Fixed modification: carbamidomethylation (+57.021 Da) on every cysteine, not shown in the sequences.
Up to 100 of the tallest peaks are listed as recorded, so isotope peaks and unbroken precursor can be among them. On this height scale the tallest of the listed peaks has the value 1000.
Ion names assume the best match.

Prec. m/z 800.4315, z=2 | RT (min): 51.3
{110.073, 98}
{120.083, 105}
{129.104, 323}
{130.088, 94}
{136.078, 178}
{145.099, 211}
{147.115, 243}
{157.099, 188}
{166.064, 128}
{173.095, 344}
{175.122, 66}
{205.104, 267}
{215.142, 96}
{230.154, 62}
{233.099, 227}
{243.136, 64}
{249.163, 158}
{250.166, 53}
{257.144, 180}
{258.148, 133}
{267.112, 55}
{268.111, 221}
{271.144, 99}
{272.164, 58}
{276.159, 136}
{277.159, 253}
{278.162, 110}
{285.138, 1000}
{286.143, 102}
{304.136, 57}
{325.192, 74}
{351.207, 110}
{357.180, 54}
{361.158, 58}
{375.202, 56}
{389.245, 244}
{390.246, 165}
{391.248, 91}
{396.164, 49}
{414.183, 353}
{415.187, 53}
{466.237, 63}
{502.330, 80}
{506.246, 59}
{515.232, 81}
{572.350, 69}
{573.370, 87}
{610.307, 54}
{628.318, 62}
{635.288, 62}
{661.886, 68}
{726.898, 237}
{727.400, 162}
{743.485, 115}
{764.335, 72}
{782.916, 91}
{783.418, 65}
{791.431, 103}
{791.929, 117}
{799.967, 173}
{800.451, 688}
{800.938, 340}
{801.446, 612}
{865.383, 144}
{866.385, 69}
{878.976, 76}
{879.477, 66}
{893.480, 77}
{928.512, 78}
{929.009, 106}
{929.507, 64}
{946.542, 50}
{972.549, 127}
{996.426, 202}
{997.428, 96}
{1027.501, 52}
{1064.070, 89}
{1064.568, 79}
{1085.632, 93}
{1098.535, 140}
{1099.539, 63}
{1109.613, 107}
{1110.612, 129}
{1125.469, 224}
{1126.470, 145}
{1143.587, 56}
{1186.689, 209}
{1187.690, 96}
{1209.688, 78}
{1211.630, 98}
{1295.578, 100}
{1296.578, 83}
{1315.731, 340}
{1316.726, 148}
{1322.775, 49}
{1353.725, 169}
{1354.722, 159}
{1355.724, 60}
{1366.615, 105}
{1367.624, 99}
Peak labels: 147.115 is y1 +K, 276.159 is y2 +E, 389.245 is y3 +L, 502.330 is y4 +I, 573.370 is y5 +A, 972.549 is y9, 1085.632 is y10 +L, 1186.689 is y11 +T, 1315.731 is y12 +E, 726.898 is y13++ +H, 285.138 is b2 +FH, 414.183 is b3 +E, 515.232 is b4 +T, 628.318 is b5 +L, 1027.501 is b9, 1098.535 is b10 +A, 1211.630 is b11 +I, 129.104 is y1-H2O, 130.088 is y1-NH3, 258.148 is y2-H2O, 610.307 is b5-H2O, 257.144 is a2, 791.431 is precursor-H2O++, 286.143 is int DGL, 357.180 is int DGLA, 110.073 is imm(H), 120.083 is imm(F), 415.187 is b3 13C, 727.400 is y13++ 13C, 791.929 is precursor-H2O++ 13C, 1099.539 is b10 13C, 1187.690 is y11 13C, 1316.726 is y12 13C
Ranked matches: {"FHETLNDGLAILEK": "near certain"}
Elemental formula: C72H114N18O23
Calculated monoisotopic mass: 1598.8304 Da
Mass error: +11.3 ppm
Intensity explained: 38%
Bond coverage: 10 of 13
Source protein: Alanine--tRNA ligase (alaS, A0A1D2KAI1)
Species: Brochothrix thermosphacta
Residues whose order the peaks leave open: N6-L9
Probable co-eluting peptide: TMAGLEMTEEMAER (2+, m/z 799.86): 175.122 is y1, 233.099 is b2, 304.136 is b3, 361.158 is b4, 375.202 is y3, 506.246 is y4, 635.288 is y5, 764.335 is y6, 865.383 is y7, 996.426 is y8, 1125.469 is y9, 1295.578 is y11, 1366.615 is y12

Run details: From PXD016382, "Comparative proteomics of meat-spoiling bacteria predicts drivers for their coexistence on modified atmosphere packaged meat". Recorded for this sample: material: bacterial cells; medium: meat simulation medium; time: exponential growth phase. Proteins were subjected to digestion with trypsin. The fragmentation method was HCD, and the measurements were made on Q Exactive HF-X.